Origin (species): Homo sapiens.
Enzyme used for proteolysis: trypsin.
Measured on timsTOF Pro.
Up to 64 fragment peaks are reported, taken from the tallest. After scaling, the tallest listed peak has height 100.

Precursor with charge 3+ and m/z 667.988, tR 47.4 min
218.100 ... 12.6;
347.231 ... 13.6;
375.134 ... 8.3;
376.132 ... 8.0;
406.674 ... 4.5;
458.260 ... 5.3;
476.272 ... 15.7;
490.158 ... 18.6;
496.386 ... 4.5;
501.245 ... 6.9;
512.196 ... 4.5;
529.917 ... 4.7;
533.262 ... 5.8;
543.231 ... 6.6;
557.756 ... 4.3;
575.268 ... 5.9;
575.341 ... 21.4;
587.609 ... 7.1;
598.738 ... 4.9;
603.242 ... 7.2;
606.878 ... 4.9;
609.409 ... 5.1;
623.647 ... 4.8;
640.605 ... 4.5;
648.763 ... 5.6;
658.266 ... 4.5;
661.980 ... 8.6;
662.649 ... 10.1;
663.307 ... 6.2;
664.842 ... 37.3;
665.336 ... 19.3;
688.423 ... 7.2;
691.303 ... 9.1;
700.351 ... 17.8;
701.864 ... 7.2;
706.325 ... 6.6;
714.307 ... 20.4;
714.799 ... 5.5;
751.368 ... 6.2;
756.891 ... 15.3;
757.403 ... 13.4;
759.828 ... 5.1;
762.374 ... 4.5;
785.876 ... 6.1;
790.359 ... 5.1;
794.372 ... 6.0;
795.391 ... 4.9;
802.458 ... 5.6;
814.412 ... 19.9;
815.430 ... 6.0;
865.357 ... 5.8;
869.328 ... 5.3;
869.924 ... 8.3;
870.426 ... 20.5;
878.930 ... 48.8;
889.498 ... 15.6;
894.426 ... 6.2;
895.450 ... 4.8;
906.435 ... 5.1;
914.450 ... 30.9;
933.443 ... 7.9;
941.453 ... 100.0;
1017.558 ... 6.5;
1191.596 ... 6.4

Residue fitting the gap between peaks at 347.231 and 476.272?
The gap is 129.041, which matches glutamate (E), residue mass 129.043.

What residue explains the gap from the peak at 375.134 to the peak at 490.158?
Observed difference: 115.024. Matching residue: aspartate (D). Residue mass: 115.027.

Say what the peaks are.
347.231 y3
375.134 b3
458.260 y4-H2O
476.272 y4
490.158 b4
575.341 y5
603.242 b5
648.763 b11-H2O^2
661.980 p-H2O^3
664.842 y11^2
688.423 y6
700.351 y12^2
714.307 b12^2
756.891 y13^2
802.458 y7
814.412 y14^2
869.924 y15-H2O^2
870.426 y15-NH3^2
878.930 y15^2
889.498 y8
914.450 y16^2
1017.558 y9
1191.596 y10

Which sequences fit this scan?
C[Propionamide]AEDLAHC[Propionamide]QSNLVELSK [0.99]

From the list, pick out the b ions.
b3, b4, b5 and b12.

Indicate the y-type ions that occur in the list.
y3, y4, y5, y6, y7, y8, y9, y10, y11, y12, y13, y14, y15 and y16.